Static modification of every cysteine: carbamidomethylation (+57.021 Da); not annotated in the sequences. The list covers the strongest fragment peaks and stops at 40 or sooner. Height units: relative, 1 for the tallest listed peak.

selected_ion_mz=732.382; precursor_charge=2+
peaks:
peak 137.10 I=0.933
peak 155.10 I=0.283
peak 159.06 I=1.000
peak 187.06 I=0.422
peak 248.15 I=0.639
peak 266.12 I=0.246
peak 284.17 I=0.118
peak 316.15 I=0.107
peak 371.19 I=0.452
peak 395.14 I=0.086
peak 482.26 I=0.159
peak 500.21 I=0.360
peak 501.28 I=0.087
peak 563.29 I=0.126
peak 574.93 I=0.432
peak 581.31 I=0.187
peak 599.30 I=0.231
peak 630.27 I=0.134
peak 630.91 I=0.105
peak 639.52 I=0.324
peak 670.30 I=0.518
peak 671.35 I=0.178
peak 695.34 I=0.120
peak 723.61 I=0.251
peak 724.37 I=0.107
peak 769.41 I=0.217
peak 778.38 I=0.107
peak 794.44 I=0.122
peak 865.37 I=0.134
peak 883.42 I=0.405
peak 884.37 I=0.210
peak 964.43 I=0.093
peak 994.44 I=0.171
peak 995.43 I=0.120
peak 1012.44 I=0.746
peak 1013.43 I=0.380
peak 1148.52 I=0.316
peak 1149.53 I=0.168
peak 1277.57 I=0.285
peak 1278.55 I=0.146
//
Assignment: SVEK[Label:13C(6)15N(2)]ENVAVESEK[Label:13C(6)15N(2)]
Probability correct: 99%
Chemical formula: C48[13C]12H102N12[15N]4O25 | Calculated monoisotopic mass: 1462.7486 Da | Explained intensity: 90% | Source protein: Coiled-coil domain-containing protein 9 (CCDC9, Q9Y3X0) | Position in protein: 60-72 | Observed mass: 1462.749 Da | Residues whose order the peaks leave open: S1-V2
Peak identities:
y1: 155.10
y2: 284.17
y3: 371.19
y4: 500.21
y5: 599.30
y6: 670.30
y7: 769.41
y8: 883.42
y9: 1012.44
y10: 1148.52
y10 2+: 574.93
y11: 1277.57
y11 2+: 639.52
b2: 187.06
b3: 316.15
b5: 581.31
b6: 695.34
b7: 794.44
b8: 865.37
b9: 964.43
y1-H2O: 137.10
y2-H2O: 266.12
y4-H2O: 482.26
y9-H2O: 994.44
y11-H2O 2+: 630.27
b5-H2O: 563.29
a2: 159.06
precursor-H2O 2+: 723.61
y4 iso1: 501.28
y6 iso1: 671.35
y8 iso1: 884.37
y9 iso1: 1013.43
y10 iso1: 1149.53
y11 iso1: 1278.55

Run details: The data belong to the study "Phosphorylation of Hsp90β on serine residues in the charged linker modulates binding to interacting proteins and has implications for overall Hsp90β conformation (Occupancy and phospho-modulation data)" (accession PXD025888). Sample species: Homo sapiens. Mass spectrometer used: Orbitrap Fusion. Expect fragment mass errors of up to 0.5 m/z.